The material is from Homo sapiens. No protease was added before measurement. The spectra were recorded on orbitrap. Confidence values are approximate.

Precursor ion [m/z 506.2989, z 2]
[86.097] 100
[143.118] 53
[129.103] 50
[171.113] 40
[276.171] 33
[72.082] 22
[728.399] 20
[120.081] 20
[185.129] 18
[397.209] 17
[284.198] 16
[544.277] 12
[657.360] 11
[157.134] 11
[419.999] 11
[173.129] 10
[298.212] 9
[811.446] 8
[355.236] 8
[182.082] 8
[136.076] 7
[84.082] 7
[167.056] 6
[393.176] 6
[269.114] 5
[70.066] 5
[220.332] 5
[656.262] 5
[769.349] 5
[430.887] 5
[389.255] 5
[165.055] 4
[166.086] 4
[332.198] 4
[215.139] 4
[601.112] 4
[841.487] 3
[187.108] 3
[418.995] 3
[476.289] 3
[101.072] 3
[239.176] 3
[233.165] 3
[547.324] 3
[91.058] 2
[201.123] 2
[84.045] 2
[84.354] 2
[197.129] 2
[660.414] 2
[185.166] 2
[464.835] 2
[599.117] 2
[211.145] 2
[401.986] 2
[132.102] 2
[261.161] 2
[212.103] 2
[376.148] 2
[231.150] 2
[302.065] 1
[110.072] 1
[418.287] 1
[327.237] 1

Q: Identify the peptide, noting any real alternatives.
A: AVIAIFKSY
Match probability: 99%
Not ruled out: none found

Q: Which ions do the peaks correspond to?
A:
- 182.082: y1
- 269.114: y2
- 397.209: y3
- 544.277: y4
- 657.360: y5
- 728.399: y6
- 841.487: y7
- 171.113: b2
- 284.198: b3
- 355.236: b4
- 143.118: a2
- 157.134: int IA-CO
- 185.129: int IA
- 233.165: int IF-CO
- 261.161: int IF
- 276.171: int FK
- 298.212: int IAI
- 332.198: int AIF
- 389.255: int IFK
- 476.289: int IFKS
- 72.082: immonium V
- 84.082: immonium K-NH3
- 86.097: immonium L/I
- 120.081: immonium F
- 136.076: immonium Y

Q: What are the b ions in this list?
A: b2, b3 and b4.

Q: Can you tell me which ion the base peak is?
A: The peak at m/z 86.097 is assigned to immonium L/I, which represents the immonium ion of leucine or isoleucine.